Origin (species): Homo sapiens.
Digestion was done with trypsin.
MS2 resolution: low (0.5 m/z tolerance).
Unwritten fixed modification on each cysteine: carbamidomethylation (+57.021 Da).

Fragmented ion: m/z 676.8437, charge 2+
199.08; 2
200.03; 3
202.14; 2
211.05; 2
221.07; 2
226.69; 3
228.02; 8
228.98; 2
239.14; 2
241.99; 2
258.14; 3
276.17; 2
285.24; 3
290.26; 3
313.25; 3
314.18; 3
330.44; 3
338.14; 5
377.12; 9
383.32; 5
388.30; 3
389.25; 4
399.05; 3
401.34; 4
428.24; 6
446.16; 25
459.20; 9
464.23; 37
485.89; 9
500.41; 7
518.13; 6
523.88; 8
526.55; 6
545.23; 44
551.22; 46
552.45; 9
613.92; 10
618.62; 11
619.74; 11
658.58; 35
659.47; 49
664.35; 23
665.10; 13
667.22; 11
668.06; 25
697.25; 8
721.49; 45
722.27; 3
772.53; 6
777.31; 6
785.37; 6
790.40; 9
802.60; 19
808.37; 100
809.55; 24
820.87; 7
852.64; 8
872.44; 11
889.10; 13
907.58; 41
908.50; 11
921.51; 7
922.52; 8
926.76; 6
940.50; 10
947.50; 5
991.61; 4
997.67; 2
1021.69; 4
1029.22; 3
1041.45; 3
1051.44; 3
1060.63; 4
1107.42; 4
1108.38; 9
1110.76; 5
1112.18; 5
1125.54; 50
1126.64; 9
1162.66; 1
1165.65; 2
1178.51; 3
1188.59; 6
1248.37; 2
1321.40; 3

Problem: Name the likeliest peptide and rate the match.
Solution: NLW[Dioxidation]VSGLSSTTR (good, 90%)

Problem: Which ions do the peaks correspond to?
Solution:
ion	m/z
a2	200.03
b2-NH3	211.05
b2	228.02
y2-H2O	258.14
y2	276.17
y3	377.12
b3-H2O	428.24
b3	446.16
y4	464.23
b4	545.23
y5	551.22
y6	664.35
precursor-H2O 2+	668.06
y7	721.49
b7-NH3	785.37
y8-H2O	790.40
y8	808.37
y8 13C	809.55
b8-NH3	872.44
y9	907.58
y9 13C	908.50
b10-NH3	1060.63
y10	1125.54
y10 13C	1126.64
b11	1178.51

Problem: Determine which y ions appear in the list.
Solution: y2, y3, y4, y5, y6, y7, y8, y9 and y10.

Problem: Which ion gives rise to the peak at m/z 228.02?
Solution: Peak at m/z 228.02, assigned b2: the first 2 residues (NL), charge 1+.

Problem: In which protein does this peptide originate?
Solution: Scaffold attachment factor B2 (SAFB2, Q14151), residues 408 to 419.